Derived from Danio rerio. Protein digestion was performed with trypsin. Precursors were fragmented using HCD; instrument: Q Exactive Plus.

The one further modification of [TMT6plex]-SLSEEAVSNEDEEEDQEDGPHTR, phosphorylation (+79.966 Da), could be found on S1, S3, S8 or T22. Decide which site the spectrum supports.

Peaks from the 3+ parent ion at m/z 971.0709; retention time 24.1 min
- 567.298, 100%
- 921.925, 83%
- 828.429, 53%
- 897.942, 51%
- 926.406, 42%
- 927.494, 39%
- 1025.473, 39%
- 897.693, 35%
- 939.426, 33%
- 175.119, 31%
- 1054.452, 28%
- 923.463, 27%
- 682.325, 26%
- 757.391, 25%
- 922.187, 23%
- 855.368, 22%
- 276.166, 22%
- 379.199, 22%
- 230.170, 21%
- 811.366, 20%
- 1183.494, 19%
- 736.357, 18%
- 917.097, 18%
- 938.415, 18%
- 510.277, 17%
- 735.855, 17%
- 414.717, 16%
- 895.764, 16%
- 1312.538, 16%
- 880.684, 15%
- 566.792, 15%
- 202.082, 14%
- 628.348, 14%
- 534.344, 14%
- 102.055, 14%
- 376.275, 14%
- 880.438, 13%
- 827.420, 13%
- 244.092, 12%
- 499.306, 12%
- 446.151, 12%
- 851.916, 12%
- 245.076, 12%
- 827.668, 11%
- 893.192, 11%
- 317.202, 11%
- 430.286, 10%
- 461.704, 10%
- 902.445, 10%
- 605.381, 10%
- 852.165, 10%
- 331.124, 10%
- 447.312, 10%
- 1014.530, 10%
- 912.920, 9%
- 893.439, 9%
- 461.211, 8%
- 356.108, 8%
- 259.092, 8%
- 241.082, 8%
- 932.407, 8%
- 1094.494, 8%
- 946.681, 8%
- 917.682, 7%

The site is S3, and the peptide is written [TMT6plex]-SLS[Phospho]EEAVSNEDEEEDQEDGPHTR. Checked against b1 at 317.202 and b2 at 430.286: S3 fits, no fit for S1. S3 accounts for b5 at 855.368, b6 at 926.406 and b7 at 1025.473, which S8 cannot do. Compatible with y5 at 567.298, b6 at 926.406 and b7 at 1025.473: S3. Not compatible: T22.

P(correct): 99%
Peaks accounted for: immonium E 102.055, y1 175.119, int. SN 202.082, whole tag 230.170, int. EE-H2O 241.082, int. NE 244.092, int. ED 245.076, int. EE 259.092, y2 276.166, b1 317.202, int. SNE 331.124, b2 430.286, int. SNED 446.151, y8-H2O++ 461.211, y8-NH3++ 461.704, b3-H3PO4 499.306, y4 510.277, y5 567.298, b4-H3PO4 628.348, y6 682.325, b5-H3PO4 757.391, y7 811.366, b6-H3PO4 828.429, b5 855.368, b6 926.406, b7-H3PO4 927.494, precursor-H3PO4+++ 938.415, y8 939.426, b8-H3PO4 1014.530, b7 1025.473, y9 1054.452, b8-H2O 1094.494, y10 1183.494, y11 1312.538